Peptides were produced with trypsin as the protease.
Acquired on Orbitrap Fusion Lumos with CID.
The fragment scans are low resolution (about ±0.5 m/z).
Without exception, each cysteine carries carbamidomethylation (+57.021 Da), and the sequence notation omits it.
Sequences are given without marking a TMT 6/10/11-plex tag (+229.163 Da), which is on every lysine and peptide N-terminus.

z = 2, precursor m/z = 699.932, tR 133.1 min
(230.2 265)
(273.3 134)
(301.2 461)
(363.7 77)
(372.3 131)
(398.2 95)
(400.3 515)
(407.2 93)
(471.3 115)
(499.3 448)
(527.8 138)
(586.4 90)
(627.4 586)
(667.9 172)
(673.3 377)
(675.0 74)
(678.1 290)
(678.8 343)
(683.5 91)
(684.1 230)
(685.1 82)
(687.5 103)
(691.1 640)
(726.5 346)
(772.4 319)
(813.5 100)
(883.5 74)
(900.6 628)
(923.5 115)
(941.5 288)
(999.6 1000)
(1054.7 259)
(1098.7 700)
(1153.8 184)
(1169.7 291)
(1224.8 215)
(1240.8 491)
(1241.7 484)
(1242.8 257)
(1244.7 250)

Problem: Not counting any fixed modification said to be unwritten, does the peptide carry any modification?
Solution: None.

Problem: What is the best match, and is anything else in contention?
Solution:
1. AVVQVSQIVAR - 99%

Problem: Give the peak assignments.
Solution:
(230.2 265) unknown
(273.3 134) a1
(301.2 461) b1
(363.7 77) unknown
(372.3 131) a2
(398.2 95) unknown
(400.3 515) b2
(407.2 93) unknown
(471.3 115) a3
(499.3 448) b3
(527.8 138) unknown
(586.4 90) y5
(627.4 586) b4
(667.9 172) unknown
(673.3 377) y6
(675.0 74) unknown
(678.1 290) unknown
(678.8 343) unknown
(683.5 91) unknown
(684.1 230) unknown
(685.1 82) unknown
(687.5 103) unknown
(691.1 640) prec-H2O²⁺
(726.5 346) b5
(772.4 319) y7
(813.5 100) b6
(883.5 74) y8-NH3
(900.6 628) y8
(923.5 115) b7-H2O
(941.5 288) b7
(999.6 1000) y9
(1054.7 259) b8
(1098.7 700) y10
(1153.8 184) b9
(1169.7 291) unknown
(1224.8 215) b10
(1240.8 491) unknown
(1241.7 484) unknown
(1242.8 257) unknown
(1244.7 250) unknown

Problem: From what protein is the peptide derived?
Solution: L-xylulose reductase (Dcxr, Q920P0), residues 110 to 120.

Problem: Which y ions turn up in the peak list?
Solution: y5, y6, y7, y8, y9 and y10.

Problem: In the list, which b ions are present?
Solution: b1, b2, b3, b4, b5, b6, b7, b8, b9 and b10.